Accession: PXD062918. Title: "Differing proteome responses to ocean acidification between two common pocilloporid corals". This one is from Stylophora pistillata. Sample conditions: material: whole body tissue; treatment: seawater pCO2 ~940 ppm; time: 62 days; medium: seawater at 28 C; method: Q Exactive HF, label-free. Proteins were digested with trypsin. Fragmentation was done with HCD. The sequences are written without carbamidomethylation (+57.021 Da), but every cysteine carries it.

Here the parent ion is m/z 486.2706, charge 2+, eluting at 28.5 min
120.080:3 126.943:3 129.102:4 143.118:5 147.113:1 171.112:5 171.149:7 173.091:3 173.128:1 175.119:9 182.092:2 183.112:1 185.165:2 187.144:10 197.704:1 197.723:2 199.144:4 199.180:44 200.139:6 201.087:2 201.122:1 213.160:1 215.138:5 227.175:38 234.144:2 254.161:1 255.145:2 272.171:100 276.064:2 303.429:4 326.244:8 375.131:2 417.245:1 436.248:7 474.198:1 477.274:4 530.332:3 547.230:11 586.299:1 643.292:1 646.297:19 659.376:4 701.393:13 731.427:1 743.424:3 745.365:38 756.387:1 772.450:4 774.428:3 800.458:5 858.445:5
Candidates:
1) LLVVCDPR (99%)
Molecular formula: C42H74N12O12S | Calculated monoisotopic mass: 970.5270 Da | Precursor error: -0.3 ppm | Intensity explained: 72% | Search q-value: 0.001 | Protein match: Small ribosomal subunit protein uS2 (AWC38_SpisGene17886, A0A2B4RJH4) | Protein's organism: Stylophora pistillata
Assignments: 272.171 y2 | 199.180 a2 | 745.365 y6 | 227.175 b2 | 646.297 y5 | 547.230 y4 | 175.119 y1 | 326.244 b3 | 171.149 internal VV-CO | 858.445 y7 | 199.144 internal VV | 185.165 internal LV-CO | 255.145 y2-NH3 | 276.064 internal CD | 375.131 internal VCD | 474.198 internal VVCD | 213.160 internal LV | 254.161 y2-H2O